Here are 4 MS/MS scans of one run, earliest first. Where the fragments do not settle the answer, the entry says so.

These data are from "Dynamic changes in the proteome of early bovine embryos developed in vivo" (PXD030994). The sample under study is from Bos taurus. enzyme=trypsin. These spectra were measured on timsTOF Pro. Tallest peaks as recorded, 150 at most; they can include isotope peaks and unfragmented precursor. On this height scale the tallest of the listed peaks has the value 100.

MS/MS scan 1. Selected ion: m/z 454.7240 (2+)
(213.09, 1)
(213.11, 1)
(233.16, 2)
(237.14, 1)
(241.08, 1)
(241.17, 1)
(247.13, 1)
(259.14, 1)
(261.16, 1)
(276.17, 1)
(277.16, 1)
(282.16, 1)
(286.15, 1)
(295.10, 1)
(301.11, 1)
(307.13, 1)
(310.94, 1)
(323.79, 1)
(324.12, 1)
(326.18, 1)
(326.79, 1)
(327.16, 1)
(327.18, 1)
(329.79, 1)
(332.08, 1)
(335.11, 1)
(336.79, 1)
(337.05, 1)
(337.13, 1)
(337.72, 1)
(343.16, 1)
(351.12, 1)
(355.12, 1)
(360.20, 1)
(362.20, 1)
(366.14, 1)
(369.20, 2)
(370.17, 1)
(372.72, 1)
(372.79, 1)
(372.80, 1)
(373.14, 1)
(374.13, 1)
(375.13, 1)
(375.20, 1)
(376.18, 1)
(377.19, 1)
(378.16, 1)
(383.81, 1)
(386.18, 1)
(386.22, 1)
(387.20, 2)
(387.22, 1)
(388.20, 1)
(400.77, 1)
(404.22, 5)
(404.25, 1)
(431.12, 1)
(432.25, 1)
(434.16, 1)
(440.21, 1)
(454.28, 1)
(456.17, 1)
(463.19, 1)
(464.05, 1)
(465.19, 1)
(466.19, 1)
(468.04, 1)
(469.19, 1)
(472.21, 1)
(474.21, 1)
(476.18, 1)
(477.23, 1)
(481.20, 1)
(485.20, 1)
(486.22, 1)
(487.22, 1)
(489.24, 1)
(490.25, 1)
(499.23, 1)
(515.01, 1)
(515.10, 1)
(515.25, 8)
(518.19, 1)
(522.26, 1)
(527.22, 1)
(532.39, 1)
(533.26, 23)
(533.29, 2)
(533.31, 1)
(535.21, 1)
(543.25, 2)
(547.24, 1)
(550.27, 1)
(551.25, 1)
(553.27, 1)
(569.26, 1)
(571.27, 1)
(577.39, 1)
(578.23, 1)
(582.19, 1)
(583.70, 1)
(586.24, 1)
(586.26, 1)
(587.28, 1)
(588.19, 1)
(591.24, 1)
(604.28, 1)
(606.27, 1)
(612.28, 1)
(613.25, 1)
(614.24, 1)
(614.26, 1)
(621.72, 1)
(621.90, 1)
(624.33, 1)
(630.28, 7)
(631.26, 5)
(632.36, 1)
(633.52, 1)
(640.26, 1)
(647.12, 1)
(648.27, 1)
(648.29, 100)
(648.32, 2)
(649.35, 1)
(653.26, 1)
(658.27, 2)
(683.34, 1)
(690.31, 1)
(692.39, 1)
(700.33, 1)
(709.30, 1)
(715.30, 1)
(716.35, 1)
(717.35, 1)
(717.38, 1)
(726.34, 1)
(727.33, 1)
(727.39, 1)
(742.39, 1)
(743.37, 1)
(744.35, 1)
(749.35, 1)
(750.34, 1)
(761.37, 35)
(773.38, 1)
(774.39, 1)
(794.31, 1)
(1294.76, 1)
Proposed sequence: FIDASNKN (75%)
Measured neutral mass: 907.433 Da
Assigned peaks:
mz,ion
375.20,y3
533.26,y5
761.37,y7
261.16,b2
376.18,b3
648.29,b6
515.25,y5-H2O
743.37,y7-H2O
744.35,y7-NH3
630.28,b6-H2O
631.26,b6-NH3
233.16,a2

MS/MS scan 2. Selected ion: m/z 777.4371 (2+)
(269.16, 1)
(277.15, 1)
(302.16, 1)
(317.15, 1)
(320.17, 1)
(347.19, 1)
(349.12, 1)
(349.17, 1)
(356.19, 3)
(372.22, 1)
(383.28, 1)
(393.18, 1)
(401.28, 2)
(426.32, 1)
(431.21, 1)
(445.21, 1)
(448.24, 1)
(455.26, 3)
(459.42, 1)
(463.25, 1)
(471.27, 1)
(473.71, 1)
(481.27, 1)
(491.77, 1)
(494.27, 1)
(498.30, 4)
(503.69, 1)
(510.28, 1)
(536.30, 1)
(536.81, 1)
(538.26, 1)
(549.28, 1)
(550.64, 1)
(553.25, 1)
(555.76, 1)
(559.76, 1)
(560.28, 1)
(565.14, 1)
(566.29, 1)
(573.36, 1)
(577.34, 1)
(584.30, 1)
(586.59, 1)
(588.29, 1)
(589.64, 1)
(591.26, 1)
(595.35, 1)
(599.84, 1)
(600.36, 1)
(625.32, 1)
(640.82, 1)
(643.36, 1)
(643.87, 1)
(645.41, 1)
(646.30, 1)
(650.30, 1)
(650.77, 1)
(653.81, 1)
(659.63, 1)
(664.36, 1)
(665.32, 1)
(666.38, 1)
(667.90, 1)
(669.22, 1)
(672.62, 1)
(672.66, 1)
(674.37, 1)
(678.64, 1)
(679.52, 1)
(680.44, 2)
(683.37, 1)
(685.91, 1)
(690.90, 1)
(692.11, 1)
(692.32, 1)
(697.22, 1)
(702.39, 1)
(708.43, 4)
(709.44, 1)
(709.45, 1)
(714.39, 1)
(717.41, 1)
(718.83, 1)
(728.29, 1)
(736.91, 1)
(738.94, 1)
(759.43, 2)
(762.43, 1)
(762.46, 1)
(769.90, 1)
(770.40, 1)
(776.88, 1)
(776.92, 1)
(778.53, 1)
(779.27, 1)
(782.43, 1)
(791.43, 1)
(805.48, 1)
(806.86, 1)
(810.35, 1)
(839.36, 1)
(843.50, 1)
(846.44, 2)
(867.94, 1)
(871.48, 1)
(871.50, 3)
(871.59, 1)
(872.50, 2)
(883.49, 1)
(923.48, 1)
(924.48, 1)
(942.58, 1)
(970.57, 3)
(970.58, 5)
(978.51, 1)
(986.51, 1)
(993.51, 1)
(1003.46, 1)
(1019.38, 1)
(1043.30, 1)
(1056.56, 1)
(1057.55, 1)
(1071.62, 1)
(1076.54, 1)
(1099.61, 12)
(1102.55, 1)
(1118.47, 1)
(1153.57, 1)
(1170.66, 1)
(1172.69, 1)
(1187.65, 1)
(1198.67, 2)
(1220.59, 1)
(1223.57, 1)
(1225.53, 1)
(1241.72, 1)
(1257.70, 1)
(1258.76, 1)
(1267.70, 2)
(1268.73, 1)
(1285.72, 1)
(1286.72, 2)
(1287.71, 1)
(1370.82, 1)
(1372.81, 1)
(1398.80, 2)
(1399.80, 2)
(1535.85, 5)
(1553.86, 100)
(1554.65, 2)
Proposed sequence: LLRDPIYVEVSIH (99%)
Measured neutral mass: 1552.860 Da
Order not shown by the fragments: none
Assigned peaks:
mz,ion
269.16,y2
356.19,y3
455.26,y4
584.30,y5
683.37,y6
846.44,y7
1056.56,y9
664.36,y11(2+)
383.28,b3
498.30,b4
595.35,b5
708.43,b6
871.50,b7
970.57,b8
1099.61,b9
1198.67,b10
599.84,b10(2+)
1285.72,b11
643.36,b11(2+)
1398.80,b12
566.29,y5-H2O
1153.57,y10-H2O
481.27,b4-NH3
577.34,b5-H2O
1267.70,b11-H2O
690.90,b12-H2O(2+)
680.44,a6
843.50,a7
942.58,a8
1553.86,precursor
709.44,b6 iso1
872.50,b7 iso1
1057.55,y9 iso1
1286.72,b11 iso1
1287.71,b11 iso2
1399.80,b12 iso1

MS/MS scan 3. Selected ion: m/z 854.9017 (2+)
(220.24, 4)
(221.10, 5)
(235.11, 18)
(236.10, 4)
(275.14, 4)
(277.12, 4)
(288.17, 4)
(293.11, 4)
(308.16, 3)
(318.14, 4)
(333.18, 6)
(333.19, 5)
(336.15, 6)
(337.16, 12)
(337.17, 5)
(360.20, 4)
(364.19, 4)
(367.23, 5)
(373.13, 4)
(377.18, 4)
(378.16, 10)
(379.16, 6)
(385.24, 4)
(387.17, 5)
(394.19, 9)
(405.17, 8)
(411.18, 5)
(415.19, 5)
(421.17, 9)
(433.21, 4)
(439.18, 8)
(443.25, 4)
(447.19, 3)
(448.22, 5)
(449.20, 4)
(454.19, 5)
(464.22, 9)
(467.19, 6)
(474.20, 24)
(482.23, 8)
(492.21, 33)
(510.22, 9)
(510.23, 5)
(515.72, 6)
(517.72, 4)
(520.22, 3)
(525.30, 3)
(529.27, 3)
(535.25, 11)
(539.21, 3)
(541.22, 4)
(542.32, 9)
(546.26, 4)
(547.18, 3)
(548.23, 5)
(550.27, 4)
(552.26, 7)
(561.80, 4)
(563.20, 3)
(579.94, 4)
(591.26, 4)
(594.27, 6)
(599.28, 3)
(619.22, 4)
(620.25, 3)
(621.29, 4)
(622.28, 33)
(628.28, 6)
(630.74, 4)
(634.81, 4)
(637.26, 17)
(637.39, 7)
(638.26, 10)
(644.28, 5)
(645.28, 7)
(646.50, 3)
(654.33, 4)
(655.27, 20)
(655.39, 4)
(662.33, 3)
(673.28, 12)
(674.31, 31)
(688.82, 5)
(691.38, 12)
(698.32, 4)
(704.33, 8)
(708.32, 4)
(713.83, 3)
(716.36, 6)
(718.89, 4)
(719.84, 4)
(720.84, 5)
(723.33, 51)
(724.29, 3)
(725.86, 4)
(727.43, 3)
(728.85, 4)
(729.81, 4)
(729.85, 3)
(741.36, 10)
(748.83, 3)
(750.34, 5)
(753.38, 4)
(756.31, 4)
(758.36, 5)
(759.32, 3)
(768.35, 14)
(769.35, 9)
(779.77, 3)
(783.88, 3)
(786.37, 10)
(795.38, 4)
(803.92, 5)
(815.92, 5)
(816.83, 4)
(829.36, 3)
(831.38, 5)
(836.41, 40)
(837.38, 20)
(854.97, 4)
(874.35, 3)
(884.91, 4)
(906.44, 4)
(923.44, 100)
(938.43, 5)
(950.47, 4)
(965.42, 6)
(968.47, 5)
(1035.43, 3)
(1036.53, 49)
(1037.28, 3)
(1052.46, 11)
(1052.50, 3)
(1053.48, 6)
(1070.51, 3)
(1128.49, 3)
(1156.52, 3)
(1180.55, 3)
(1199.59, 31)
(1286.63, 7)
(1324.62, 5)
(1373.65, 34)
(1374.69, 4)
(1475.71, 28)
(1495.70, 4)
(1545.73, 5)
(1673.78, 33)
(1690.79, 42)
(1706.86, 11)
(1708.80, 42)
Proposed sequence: YATSSYLSLTSSDWK (75%)
Measured neutral mass: 1707.789 Da
Assigned peaks:
mz,ion
333.19,y2
448.22,y3
535.25,y4
622.28,y5
723.33,y6
836.41,y7
923.44,y8
1036.53,y9
1199.59,y10
1286.63,y11
1373.65,y12
1545.73,y14
235.11,b2
510.22,b5
673.28,b6
786.37,b7
634.81,y11-H2O(2+)
728.85,y13-H2O(2+)
318.14,b3-H2O
405.17,b4-H2O
492.21,b5-H2O
655.27,b6-H2O
768.35,b7-H2O
968.47,b9-H2O
308.16,a3
482.23,a5
1708.80,precursor
364.19,int SYL
439.18,int TSSY
769.35,b7-H2O iso1

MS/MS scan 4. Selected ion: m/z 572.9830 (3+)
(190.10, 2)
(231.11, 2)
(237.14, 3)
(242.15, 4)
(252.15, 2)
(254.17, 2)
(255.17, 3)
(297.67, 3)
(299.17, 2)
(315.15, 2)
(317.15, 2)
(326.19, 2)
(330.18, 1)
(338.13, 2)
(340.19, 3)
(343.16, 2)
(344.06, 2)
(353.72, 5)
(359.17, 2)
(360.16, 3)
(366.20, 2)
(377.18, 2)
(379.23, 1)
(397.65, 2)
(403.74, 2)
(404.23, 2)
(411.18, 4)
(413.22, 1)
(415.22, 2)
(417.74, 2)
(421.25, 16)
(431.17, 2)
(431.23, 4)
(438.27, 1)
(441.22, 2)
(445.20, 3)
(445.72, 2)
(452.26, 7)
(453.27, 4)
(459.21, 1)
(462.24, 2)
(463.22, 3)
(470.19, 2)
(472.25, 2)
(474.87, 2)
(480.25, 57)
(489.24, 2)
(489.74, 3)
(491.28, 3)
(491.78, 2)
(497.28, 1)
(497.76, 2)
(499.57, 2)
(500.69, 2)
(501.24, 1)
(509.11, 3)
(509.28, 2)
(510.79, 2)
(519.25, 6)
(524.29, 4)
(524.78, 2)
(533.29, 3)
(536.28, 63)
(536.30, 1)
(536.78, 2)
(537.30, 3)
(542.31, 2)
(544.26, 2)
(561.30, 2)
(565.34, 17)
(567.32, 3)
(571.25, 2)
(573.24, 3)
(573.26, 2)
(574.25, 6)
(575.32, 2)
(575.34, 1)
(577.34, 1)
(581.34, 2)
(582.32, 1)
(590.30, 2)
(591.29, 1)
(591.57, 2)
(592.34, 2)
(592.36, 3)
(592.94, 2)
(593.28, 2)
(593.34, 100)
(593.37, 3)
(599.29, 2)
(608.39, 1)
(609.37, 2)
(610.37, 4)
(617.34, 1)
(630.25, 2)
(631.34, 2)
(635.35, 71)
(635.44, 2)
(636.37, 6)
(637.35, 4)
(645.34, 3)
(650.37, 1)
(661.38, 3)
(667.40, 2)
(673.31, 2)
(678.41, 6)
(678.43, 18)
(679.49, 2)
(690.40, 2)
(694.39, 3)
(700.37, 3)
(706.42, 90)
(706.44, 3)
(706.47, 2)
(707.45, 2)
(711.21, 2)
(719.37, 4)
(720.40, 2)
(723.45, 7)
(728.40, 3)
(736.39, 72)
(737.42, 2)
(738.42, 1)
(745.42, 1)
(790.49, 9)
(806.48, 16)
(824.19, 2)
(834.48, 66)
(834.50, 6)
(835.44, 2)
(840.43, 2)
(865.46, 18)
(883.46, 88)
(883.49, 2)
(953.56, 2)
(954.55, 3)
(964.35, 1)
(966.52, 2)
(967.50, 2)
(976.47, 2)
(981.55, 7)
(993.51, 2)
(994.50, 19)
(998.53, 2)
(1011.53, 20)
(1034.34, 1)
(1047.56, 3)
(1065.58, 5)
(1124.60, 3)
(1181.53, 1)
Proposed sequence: PRPEILQFTVDVFR (99%)
Measured neutral mass: 1715.927 Da
Order not shown by the fragments: P1-E4, V12-R14
Assigned peaks:
mz,ion
421.25,y3
536.28,y4
635.35,y5
736.39,y6
883.46,y7
1011.53,y8
1124.60,y9
480.25,b4
593.34,b5
706.42,b6
353.72,b6(2+)
834.48,b7
417.74,b7(2+)
981.55,b8
491.28,b8(2+)
404.23,y3-NH3
519.25,y4-NH3
617.34,y5-H2O
719.37,y6-NH3
865.46,y7-H2O
993.51,y8-H2O
994.50,y8-NH3
462.24,b4-H2O
575.32,b5-H2O
533.29,b9-NH3(2+)
582.32,b10-H2O(2+)
452.26,a4
565.34,a5
678.43,a6
806.48,a7
340.19,int PEI
453.27,int PEIL
463.22,int FTVD
491.78,b8(2+) iso1